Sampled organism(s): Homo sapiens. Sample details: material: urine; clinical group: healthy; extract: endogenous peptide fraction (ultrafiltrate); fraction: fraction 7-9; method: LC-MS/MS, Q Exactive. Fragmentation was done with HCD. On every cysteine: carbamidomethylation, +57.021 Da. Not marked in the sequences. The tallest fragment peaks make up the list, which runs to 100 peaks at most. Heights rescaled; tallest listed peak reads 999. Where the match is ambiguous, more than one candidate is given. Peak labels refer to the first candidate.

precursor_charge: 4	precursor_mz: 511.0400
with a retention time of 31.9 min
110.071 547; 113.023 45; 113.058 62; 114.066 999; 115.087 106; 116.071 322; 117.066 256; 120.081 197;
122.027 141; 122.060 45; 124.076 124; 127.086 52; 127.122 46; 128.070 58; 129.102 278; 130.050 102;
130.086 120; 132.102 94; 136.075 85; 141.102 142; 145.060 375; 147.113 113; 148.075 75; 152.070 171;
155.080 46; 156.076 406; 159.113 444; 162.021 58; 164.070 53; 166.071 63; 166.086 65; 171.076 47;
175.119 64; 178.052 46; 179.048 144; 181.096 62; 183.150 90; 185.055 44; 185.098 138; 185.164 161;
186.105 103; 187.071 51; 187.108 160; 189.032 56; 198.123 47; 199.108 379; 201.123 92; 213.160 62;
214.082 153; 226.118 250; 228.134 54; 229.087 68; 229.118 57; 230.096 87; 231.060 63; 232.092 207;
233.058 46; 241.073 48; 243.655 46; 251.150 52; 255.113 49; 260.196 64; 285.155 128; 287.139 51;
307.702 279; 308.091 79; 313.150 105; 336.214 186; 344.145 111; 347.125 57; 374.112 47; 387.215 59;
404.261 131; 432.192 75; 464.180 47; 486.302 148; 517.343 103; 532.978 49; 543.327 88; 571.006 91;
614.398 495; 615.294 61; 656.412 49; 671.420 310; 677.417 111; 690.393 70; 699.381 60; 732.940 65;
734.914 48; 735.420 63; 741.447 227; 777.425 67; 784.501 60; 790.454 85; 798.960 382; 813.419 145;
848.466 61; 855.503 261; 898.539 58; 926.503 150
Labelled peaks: y1 +K 147.113, y3 +TR 404.261, y4 +I 517.343, y5 +P 614.398, y5^2+ 307.702, y6 +G 671.420, y6^2+ 336.214, y7 +L 784.501, y8 +N 898.539, y12^2+ 677.417, y13^2+ +Q 741.447, y14^2+ +D 798.960, y14^3+ 532.978, y15^2+ +I 855.503, b2 +SG 145.060, b3 +S 232.092, y1-18 129.102, y1-17 130.086, y13-17^2+ 732.940, y14-17^2+ 790.454, b3-18 214.082, b4-18 313.150, a2 117.066, internal NLG 285.155
Hits:
#1 SGSVIDQSRVLNLGPITRK via the M+1 peak, fairly high, 90%
Modified residues: none
Formula: C87H154N28O28
Calculated monoisotopic mass: 2039.1487 Da
Protein: Uromodulin (UMOD, P07911)
Organism: Homo sapiens
Observed mass: 2040.131 Da (M+1 peak)
Residues whose order the peaks leave open: S1-G2, S8-L11, T17-R18